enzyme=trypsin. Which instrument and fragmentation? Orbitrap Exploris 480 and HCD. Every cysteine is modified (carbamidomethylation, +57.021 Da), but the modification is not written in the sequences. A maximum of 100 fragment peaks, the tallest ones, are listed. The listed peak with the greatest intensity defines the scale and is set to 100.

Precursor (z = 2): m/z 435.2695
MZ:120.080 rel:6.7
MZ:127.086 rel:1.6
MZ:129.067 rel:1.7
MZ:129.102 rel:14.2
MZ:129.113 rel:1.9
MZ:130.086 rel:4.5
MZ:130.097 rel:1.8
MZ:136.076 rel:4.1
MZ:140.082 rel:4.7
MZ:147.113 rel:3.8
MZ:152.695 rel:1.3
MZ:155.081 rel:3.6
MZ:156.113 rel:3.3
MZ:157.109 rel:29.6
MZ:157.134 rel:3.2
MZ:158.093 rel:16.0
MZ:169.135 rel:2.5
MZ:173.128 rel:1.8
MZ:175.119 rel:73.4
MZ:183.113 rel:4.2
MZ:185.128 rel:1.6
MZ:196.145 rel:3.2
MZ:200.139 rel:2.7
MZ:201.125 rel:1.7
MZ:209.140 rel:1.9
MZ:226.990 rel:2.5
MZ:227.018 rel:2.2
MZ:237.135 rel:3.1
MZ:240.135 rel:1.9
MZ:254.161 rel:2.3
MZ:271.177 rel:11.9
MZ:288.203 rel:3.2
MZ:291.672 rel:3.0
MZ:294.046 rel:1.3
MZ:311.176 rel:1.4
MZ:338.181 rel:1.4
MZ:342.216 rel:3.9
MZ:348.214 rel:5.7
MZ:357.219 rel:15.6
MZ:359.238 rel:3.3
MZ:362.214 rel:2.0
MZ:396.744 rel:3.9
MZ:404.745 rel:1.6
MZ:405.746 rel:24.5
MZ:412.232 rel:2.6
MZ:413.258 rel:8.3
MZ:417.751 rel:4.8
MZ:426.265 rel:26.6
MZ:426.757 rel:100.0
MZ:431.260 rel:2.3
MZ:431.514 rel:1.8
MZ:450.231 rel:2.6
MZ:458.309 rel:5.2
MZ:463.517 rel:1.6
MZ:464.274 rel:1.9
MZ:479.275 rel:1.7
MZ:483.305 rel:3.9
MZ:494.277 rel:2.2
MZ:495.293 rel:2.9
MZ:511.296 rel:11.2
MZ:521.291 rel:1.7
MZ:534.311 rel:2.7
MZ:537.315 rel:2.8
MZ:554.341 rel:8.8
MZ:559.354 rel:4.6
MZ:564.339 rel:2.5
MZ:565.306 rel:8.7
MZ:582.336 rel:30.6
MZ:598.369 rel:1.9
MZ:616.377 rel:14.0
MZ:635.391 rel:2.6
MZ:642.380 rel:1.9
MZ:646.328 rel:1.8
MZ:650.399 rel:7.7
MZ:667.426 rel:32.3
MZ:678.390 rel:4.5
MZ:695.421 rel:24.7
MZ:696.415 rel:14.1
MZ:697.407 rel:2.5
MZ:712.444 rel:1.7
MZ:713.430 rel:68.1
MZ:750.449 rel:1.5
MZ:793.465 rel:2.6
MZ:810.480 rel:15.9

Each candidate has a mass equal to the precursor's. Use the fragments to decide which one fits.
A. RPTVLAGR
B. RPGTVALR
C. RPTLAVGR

B, peptide RPGTVALR. A count of matched b and y ions gives 7 for A, 15 for B and 7 for C.

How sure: 0.99
Annotation:
- 127.086: internal-PG-CO
- 129.113: a1
- 155.081: internal-PG
- 157.109: y1-H2O
- 157.134: internal-AL-CO
- 158.093: y1-NH3
- 173.128: internal-TV-CO
- 175.119: y1
- 183.113: internal-TV-H2O
- 185.128: internal-AL
- 201.125: internal-TV
- 237.135: b2-NH3
- 254.161: b2
- 271.177: y2-NH3
- 288.203: y2
- 291.672: b6^2+
- 342.216: y3-NH3
- 348.214: b7^2+
- 357.219: y7^2+
- 359.238: y3
- 412.232: b4
- 426.265: parent-H2O^2+
- 426.757: parent-NH3^2+
- 458.309: y4
- 483.305: a5
- 494.277: b5-NH3
- 511.296: b5
- 554.341: a6
- 559.354: y5
- 565.306: b6-NH3
- 582.336: b6
- 598.369: y6-H2O
- 616.377: y6
- 667.426: a7
- 678.390: b7-NH3
- 695.421: b7
- 713.430: y7